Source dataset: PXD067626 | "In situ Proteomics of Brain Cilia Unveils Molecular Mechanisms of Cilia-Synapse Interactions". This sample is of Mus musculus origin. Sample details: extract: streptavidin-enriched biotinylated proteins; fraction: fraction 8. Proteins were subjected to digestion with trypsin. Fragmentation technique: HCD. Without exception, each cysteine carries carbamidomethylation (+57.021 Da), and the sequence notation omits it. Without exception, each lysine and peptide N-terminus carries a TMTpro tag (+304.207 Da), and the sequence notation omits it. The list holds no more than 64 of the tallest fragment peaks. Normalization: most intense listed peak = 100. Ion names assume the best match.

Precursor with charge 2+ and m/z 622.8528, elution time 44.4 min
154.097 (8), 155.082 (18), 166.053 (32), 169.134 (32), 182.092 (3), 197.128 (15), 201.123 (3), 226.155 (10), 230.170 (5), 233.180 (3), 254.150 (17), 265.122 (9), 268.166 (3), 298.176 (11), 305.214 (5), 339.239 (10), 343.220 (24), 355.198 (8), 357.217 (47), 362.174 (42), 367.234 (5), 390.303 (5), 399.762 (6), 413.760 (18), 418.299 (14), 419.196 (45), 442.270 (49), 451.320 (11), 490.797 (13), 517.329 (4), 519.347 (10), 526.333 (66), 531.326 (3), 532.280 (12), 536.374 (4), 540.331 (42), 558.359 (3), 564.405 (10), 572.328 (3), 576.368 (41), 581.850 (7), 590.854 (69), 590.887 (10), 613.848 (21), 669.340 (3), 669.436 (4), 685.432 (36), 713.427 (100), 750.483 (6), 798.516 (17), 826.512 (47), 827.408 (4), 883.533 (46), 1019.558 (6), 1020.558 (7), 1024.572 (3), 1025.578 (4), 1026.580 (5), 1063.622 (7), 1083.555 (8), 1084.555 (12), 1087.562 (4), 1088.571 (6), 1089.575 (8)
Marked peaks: 166.053: y1, 265.122: y2, 362.174: y3, 419.196: y4, 532.280: y5, 669.340: y6, 827.408: y8, 418.299: b1, 519.347: b2, 576.368: b3, 713.427: b4, 357.217: b4++, 826.512: b5, 413.760: b5++, 883.533: b6, 442.270: b6++, 490.797: b7++, 540.331: b8++, 201.123: y2-CH4SO, 298.176: y3-CH4SO, 355.198: y4-CH4SO, 558.359: b3-H2O, 531.326: b8-H2O++, 390.303: a1, 685.432: a4, 798.516: a5, 590.854: prec-CH4SO++, 613.848: prec-H2O++, 155.082: int GP, 169.134: int PV-CO, 197.128: int PV, 254.150: int GPV, 268.166: int LGP, 367.234: int LGPV, 305.214: intact tag
Assignment: LTGHLGPVM[Oxidation]
Confidence: firm
PTMs: oxidation on M9 | Elemental formula: C49[13C]7H94N12[15N]2O15S | Bonds covered: 8 of 8 | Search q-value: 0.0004 | Termini: one end was not made by the enzyme